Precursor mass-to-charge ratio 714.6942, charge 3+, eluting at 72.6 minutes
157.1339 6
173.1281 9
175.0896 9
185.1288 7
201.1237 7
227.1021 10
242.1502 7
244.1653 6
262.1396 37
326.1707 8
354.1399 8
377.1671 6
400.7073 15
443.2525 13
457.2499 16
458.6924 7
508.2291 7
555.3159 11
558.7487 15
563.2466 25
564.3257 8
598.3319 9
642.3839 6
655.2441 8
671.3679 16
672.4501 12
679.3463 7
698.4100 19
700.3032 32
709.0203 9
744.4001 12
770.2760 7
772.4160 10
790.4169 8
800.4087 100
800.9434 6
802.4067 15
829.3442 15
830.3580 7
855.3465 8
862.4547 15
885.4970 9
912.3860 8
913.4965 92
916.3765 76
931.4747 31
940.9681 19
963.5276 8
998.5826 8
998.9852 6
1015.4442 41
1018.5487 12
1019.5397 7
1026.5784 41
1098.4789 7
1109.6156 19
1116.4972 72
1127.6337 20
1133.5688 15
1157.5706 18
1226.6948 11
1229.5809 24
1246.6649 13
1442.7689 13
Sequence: AMARLQELLTVSEHWDDK (near certain, 99%)
Modifications: none; Theoretical neutral mass: 2141.0575 Da; Precursor mass error: +1.5 ppm; Bond coverage: 11 of 17; Source protein: Lysine-specific demethylase 5B (KDM5B, Q9UGL1); Protein positions: 957-974; Species: Homo sapiens
What each peak is: 173.1281 int(TV-CO) | 175.0896 a2 | 201.1237 int(TV) | 242.1502 int(LQ) | 262.1396 y2 | 354.1399 int(SEH) | 377.1671 y3 | 400.7073 b7++ | 457.2499 b8++ | 458.6924 y7++ | 508.2291 y8++ | 555.3159 b10-H2O++ | 558.7487 y9++ | 563.2466 y4 | 671.3679 b6 | 700.3032 y5 | 709.0203 parent-NH3+++ | 772.4160 a7 | 790.4169 b14++ | 800.4087 b7 | 829.3442 y6 | 885.4970 a8 | 913.4965 b8 | 916.3765 y7 | 940.9681 b16++ | 998.5826 a9 | 1015.4442 y8 | 1026.5784 b9 | 1098.4789 y9-H2O | 1109.6156 b10-H2O | 1116.4972 y9 | 1127.6337 b10 | 1226.6948 b11 | 1229.5809 y10 | 1442.7689 b13

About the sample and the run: Sample source (organism): Homo sapiens. Conditions of this sample: strain: U2OS; treatment: hydroxyurea; time: 24 h; extract: His10-SUMO-2 conjugate purification (denaturing). Enzyme used for proteolysis: trypsin. The spectra were recorded with HCD fragmentation.